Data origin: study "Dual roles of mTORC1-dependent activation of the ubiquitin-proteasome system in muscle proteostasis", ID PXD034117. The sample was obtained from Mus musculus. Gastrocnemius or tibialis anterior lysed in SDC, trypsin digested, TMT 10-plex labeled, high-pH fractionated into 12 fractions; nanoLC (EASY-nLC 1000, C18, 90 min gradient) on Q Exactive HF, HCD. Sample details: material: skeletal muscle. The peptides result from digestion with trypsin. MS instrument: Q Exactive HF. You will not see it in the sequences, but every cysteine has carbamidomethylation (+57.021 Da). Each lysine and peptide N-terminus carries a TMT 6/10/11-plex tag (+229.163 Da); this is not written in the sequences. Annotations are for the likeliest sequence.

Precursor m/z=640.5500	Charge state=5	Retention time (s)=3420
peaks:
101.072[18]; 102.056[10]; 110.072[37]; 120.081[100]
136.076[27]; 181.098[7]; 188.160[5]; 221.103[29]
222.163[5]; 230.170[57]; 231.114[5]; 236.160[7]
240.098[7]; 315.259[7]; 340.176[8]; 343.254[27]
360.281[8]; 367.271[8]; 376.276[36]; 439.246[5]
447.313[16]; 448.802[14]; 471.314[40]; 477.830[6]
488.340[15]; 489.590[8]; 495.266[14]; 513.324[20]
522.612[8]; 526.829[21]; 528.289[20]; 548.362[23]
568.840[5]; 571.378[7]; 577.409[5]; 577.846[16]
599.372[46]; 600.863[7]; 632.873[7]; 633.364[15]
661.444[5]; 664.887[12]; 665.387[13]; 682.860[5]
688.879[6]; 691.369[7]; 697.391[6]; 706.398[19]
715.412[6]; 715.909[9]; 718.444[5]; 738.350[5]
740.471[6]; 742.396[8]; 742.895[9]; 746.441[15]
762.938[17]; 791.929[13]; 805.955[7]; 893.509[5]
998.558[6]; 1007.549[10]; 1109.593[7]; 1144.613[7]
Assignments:
376.276	y_1 +K
367.271	y_2 2+ +K
448.802	y_3 2+ +Y
513.324	y_4 2+ +E
577.846	y_5 2+ +E
706.398	y_7 2+ +EQ
762.938	y_8 2+ +L
343.254	b_1 +L
471.314	b_2 +Q
599.372	b_3 +Q
746.441	b_4 +F
893.509	b_5 +F
1007.549	b_6 +N
1144.613	b_7 +H
568.840	y_5-H2O 2+
632.873	y_6-H2O 2+
633.364	y_6-NH3 2+
697.391	y_7-H2O 2+
315.259	a_1
571.378	a_3
718.444	a_4
101.072	imm(Q)
102.056	imm(E)
110.072	imm(H)
120.081	imm(F)
136.076	imm(Y)
230.170	intact tag
Putative peptide: LQQFFNHHM(ox)FVLEQEEYKK - secure
Modifications: oxidation on M9; Chemical formula: C140[13C]12H227N32[15N]3O38S; Calculated monoisotopic mass: 3197.6941 Da; Precursor error: +6.1 ppm; Explained intensity: 62%; Bonds covered: 14 of 18; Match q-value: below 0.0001